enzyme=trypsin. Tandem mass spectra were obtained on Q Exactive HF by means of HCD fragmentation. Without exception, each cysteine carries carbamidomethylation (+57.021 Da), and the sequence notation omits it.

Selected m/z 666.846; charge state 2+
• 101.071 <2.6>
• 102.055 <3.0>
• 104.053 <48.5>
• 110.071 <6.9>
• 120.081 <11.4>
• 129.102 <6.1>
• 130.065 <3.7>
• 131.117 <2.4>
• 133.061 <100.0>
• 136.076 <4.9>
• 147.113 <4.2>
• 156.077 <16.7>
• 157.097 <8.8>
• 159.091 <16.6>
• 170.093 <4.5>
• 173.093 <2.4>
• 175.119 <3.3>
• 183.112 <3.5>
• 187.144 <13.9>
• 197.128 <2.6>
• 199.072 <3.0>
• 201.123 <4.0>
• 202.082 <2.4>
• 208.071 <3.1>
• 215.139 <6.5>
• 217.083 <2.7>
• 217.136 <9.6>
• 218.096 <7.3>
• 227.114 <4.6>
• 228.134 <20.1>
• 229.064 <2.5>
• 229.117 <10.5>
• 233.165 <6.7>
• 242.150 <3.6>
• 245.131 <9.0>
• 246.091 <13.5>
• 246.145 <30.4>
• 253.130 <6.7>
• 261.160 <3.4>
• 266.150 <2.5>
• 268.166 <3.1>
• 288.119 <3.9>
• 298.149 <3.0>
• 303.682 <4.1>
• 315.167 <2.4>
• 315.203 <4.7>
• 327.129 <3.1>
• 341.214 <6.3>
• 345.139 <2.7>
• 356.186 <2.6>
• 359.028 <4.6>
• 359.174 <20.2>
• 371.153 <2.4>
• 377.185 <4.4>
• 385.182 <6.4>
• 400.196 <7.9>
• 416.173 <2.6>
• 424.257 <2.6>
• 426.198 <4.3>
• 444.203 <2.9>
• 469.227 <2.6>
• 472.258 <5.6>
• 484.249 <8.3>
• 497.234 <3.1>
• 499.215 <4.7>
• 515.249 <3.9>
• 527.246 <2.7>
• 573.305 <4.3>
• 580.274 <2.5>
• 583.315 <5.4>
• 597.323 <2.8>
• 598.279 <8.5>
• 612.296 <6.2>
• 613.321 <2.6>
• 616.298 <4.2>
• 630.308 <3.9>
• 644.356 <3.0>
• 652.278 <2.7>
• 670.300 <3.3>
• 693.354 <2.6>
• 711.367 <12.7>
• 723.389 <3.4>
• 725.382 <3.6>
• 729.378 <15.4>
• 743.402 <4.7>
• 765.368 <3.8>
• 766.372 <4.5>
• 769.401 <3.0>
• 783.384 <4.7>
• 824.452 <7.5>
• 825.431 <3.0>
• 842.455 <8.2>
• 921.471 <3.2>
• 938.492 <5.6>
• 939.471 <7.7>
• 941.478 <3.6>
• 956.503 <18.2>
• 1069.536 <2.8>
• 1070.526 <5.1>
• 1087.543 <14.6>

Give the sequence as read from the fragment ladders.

For the precursor at m/z 666.846 in charge state 2+, the neutral mass is 1331.677 Da.

y ions in order from the C-terminus, measured from water plus a proton (19.018):
y1 133.061: +114.043 = N
y2 246.145: +113.084 = L/I
y3 377.185: +131.040 = M
The gap from the last y ion to the whole peptide (MH+) is 955.50, which corresponds to an unassigned stretch

b series read N-terminus first; origin at a proton (1.007):
b? 157.097: +156.090 = a gap that could be R, or G + V
b? 228.134: +71.037 = A
b? 315.167: +87.033 = S
b? 444.203: +129.036 = E
b? 515.249: +71.046 = A
b? 616.298: +101.049 = T
b? 729.378: +113.080 = L/I
b? 842.455: +113.077 = L/I
b? 956.503: +114.048 = N
b? 1087.543: +131.040 = M
Delta mass, final b ion to full peptide (MH+ minus water): 227.13 = a gap that could be A + R, or L/I + N, or Q + V

Putting the steps together: <gap 156.090>ASEATLLNMLN. This is not a full sequence. I and L are not distinguished.

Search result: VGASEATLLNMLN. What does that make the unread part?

156.090: VG, 156.090 by calculation
The peptide's calculated mass is 1331.676 Da.

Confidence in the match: 0.99
Labelled peaks: E immonium at 102.055; M immonium at 104.053; a2 at 129.102; y1 at 133.061; b2 at 157.097; int. AT at 173.093; int. TL-28 at 187.144; int. TL-18 at 197.128; int. SE-18 at 199.072; int. TL at 215.139; int. SE at 217.083; int. ML-28 at 217.136; int. NM-28 at 218.096; b3 at 228.134; y2-17 at 229.117; int. ML at 245.131; int. NM at 246.091; y2 at 246.145; int. ASE at 288.119; b4 at 315.167; int. GASE at 345.139; y3-18 at 359.174; y3 at 377.185; b5-18 at 426.198; b5 at 444.203; int. LLNM at 472.258; b6-18 at 497.234; b6 at 515.249; b7-18 at 598.279; b7 at 616.298; b8-18 at 711.367; b8 at 729.378; b9-18 at 824.452; b9 at 842.455; b10-18 at 938.492; b10-17 at 939.471; b10 at 956.503; b11-18 at 1069.536; b11-17 at 1070.526; b11 at 1087.543